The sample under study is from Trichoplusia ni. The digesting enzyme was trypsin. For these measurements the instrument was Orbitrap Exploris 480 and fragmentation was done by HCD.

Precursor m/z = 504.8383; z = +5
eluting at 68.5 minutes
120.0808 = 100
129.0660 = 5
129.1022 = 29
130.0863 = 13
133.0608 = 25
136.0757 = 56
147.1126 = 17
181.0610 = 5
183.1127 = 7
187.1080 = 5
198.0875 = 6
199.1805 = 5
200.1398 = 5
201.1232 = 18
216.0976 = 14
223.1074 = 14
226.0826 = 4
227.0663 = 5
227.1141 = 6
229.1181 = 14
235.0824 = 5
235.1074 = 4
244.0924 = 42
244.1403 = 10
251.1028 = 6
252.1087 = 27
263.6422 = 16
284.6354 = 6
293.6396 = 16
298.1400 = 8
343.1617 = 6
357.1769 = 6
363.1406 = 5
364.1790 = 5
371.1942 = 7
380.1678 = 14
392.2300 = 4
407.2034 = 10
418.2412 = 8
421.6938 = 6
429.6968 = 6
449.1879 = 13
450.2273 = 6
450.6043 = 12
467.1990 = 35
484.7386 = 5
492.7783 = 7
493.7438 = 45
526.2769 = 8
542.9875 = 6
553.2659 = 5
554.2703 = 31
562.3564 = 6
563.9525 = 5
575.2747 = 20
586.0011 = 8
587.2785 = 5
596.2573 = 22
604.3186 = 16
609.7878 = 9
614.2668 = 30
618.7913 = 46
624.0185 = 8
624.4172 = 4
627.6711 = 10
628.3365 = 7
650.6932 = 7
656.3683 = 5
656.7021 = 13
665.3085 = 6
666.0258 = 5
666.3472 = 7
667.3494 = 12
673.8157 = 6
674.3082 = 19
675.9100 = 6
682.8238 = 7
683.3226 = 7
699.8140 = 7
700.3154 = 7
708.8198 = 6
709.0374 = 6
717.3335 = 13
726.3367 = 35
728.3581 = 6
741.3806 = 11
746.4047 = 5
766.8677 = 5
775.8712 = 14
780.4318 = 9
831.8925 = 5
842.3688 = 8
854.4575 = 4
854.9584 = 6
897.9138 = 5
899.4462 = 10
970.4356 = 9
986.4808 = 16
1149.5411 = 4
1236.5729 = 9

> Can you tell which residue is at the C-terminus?
It is lysine (K).

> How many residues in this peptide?
21 residues.

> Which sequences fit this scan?
1. NHQSFLDQVSQSYSGTHWRDK	secure

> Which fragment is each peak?
120.0808 -> imm F | 129.1022 -> y(1)-H2O | 130.0863 -> y(1)-NH3 | 136.0757 -> imm Y | 147.1126 -> y(1) | 187.1080 -> internal VS | 198.0875 -> internal QS-H2O | 201.1232 -> internal LD-CO | 216.0976 -> internal QS | 223.1074 -> internal SY-CO | 229.1181 -> internal LD | 235.0824 -> b(2)-NH3 | 235.1074 -> internal SF | 244.0924 -> internal DQ | 251.1028 -> internal SY | 252.1087 -> b(2) | 343.1617 -> internal DQV | 357.1769 -> internal LDQ | 363.1406 -> b(3)-NH3 | 364.1790 -> b(6)++ | 371.1942 -> y(5)++ | 380.1678 -> b(3) | 418.2412 -> y(3) | 421.6938 -> b(7)++ | 449.1879 -> b(4)-H2O | 450.2273 -> y(7)++ | 467.1990 -> b(4) | 484.7386 -> y(8)-H2O++ | 493.7438 -> y(8)++ | 575.2747 -> y(9)++ | 596.2573 -> b(5)-H2O | 604.3186 -> y(4) | 609.7878 -> y(10)-H2O++ | 614.2668 -> b(5) | 618.7913 -> y(10)++ | 673.8157 -> y(11)-H2O++ | 674.3082 -> y(11)-NH3++ | 682.8238 -> y(11)++ | 683.3226 -> y(11)++ iso1 | 717.3335 -> y(12)-H2O++ | 726.3367 -> y(12)++ | 741.3806 -> y(5) | 766.8677 -> y(13)-H2O++ | 775.8712 -> y(13)++ | 899.4462 -> y(7) | 970.4356 -> b(8) | 986.4808 -> y(8) | 1149.5411 -> y(9) | 1236.5729 -> y(10)

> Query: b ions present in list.
b2, b3, b4, b5, b6, b7 and b8.

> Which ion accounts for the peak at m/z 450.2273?
It is y(7)++ at m/z 450.2273: the last 7 residues (GTHWRDK), charge 2+.

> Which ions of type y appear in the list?
y1, y3, y4, y5, y7, y8, y9, y10, y11, y12 and y13.

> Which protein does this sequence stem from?
E3 SUMO-protein ligase RanBP2-like (LOC113492734, A0A7E5VD10), residues 375 to 395.